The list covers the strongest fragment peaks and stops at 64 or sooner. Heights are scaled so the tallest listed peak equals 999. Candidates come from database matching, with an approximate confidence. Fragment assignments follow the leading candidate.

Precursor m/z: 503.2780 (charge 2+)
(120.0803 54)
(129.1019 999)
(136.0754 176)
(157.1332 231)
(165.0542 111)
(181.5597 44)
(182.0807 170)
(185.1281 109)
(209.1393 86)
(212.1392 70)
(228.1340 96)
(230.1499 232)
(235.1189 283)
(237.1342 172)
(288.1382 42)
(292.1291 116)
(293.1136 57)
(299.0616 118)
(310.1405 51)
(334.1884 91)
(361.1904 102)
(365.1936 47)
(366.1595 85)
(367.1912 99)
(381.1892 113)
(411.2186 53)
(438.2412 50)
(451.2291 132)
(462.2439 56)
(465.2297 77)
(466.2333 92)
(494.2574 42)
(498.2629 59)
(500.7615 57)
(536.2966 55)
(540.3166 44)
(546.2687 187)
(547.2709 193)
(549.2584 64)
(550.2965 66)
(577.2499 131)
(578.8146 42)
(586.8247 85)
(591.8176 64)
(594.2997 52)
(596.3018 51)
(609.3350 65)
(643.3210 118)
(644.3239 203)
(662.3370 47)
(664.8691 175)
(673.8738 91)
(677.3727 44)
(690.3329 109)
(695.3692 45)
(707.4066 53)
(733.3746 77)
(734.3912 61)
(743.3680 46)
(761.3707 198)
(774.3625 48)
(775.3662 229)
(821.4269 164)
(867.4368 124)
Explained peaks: 540.3166 is y5; 677.3727 is y6 +H; 734.3912 is y7 +G; 821.4269 is y8 +S; 411.2186 is y8^2; 185.1281 is b2 +AL; 466.2333 is b5 +SGH; 761.3707 is b8 +TGH; 381.1892 is b8^2; 743.3680 is b8-H2O; 157.1332 is a2; 733.3746 is a8
Best candidate: ALSGHTGHIL [0.99]
Molecular formula: C44H72N14O13
Mass error: +1.1 ppm
Cleavages seen: 5 of 9
Source protein: WD repeat-containing protein 47 (WDR47, O94967)
Taxon: Homo sapiens
Observed mass: 1004.541 Da
Residues whose order the peaks leave open: A1-L2, T6-H8

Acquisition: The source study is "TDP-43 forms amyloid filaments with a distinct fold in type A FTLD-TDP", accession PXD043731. The sample was obtained from Homo sapiens. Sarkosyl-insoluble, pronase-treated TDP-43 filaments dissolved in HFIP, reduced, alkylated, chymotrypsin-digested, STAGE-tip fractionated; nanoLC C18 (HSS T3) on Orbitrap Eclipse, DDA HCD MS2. The digesting enzyme was chymotrypsin. Peptides were fragmented with HCD and the spectra were recorded on Orbitrap Eclipse.